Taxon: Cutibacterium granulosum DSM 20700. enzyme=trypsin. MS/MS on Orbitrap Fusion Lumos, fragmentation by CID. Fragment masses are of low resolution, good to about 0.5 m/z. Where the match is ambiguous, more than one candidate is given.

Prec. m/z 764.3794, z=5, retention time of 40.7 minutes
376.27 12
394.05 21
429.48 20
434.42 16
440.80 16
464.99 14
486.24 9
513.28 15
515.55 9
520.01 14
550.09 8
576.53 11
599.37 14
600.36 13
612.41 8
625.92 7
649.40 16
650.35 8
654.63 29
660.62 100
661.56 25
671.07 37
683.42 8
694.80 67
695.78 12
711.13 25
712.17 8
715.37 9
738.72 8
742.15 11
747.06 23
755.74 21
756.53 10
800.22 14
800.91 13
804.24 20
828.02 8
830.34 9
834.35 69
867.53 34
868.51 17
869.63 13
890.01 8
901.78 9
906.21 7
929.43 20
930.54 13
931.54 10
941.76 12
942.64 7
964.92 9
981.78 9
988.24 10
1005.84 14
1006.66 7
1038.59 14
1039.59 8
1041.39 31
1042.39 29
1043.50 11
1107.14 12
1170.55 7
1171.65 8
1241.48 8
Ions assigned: {"376.27": "y4", "513.28": "y5", "612.41": "y6", "683.42": "y7", "867.53": "y9", "434.42": "y9^2", "1038.59": "y11", "520.01": "y11^2", "576.53": "y12^2", "660.62": "y14^2", "711.13": "y15^2", "804.24": "y17^2", "901.78": "y27^3", "649.40": "b5", "394.05": "b6^2", "429.48": "b7^2", "464.99": "b8^2", "515.55": "b9^2", "742.15": "b13^2", "906.21": "b16^2", "941.76": "b17^2", "671.07": "b18^3", "1041.39": "b19^2", "694.80": "b19^3", "890.01": "b25^3", "650.35": "b5 isotope", "868.51": "y9 isotope", "1039.59": "y11 isotope"}
Candidate: RTYLDHAATSPLRPC(+57.02)AAQAMADTPALGNPSAVHGSGR - 0.99
Modified residues: carbamidomethylation on C15 | Formula: C160H257N53O52S2 | Monoisotopic mass: 3816.8537 Da | Error: +1.8 ppm | Explained intensity: 53% | Backbone bonds with an ion: 21 of 36 | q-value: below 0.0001 | Neutral mass: 3816.861 Da